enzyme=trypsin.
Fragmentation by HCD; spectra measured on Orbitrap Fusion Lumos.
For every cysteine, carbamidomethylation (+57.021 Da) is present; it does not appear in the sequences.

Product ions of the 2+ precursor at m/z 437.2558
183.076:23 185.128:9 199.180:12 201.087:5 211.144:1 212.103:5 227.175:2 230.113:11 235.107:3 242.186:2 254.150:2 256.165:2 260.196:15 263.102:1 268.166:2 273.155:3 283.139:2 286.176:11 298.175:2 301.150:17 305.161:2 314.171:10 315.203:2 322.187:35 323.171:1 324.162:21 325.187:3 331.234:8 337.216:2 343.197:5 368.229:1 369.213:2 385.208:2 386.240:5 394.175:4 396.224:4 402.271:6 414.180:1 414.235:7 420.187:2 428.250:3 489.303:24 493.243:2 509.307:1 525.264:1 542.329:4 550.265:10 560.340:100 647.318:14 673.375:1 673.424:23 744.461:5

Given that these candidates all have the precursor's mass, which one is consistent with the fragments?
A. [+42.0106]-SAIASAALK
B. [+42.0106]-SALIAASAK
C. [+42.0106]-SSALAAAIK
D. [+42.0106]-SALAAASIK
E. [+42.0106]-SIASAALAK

Candidate A, [+42.0106]-SAIASAALK. The counts of b and y ions that match are 11 for A, 6 for B, 4 for C, 9 for D and 5 for E.

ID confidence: very strong
Fragment annotation:
  260.196 y2
  331.234 y3
  402.271 y4
  489.303 y5
  560.340 y6
  673.424 y7
  337.216 y7²⁺
  744.461 y8
  201.087 b2
  314.171 b3
  385.208 b4
  242.186 y2-H2O
  542.329 y6-H2O
  183.076 b2-H2O
  525.264 b6-H2O
  286.176 a3
  428.250 precursor-H2O²⁺
  185.128 AI internal
  212.103 ASA-H2O internal
  230.113 ASA internal
  256.165 AIA internal
  301.150 ASAA internal
  343.197 AIAS internal